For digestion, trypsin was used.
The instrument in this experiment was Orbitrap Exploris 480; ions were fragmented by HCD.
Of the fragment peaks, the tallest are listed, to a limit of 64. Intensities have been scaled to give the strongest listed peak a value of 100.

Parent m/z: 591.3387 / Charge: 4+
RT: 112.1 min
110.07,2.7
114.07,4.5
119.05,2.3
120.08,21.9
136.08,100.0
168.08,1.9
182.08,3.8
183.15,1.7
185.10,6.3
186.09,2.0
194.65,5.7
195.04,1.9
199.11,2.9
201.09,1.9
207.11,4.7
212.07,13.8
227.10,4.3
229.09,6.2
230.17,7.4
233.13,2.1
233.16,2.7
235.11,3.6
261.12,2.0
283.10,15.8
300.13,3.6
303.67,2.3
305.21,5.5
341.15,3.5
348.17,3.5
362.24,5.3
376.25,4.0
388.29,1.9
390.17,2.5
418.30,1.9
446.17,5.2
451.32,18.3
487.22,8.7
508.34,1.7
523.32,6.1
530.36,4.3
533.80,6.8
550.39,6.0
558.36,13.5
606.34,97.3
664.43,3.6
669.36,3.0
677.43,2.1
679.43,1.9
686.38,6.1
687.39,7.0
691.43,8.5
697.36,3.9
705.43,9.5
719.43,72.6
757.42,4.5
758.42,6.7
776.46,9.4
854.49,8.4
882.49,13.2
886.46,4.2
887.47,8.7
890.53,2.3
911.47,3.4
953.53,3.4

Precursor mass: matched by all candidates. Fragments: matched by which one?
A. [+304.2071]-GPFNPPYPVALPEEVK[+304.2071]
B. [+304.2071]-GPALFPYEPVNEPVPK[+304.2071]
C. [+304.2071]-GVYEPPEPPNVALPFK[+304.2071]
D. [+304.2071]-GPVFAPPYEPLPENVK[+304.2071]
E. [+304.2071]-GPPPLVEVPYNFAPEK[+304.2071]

It is D, [+304.2071]-GPVFAPPYEPLPENVK[+304.2071]. b and y ions that find a matching peak: 4 for A, 2 for B, 2 for C, 8 for D and 2 for E.

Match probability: 99%
Peaks accounted for:
immonium F	120.08
immonium Y	136.08
EP-CO internal	199.11
EP internal	227.10
PY-CO internal	233.13
PY internal	261.12
tag ion	305.21
PEN internal	341.15
b1	362.24
PYE internal	390.17
y1	451.32
PPYE internal	487.22
a3	530.36
y2	550.39
b3	558.36
y3	664.43
a4	677.43
PPYEPL internal	697.36
b4	705.43
b5	776.46
y5	890.53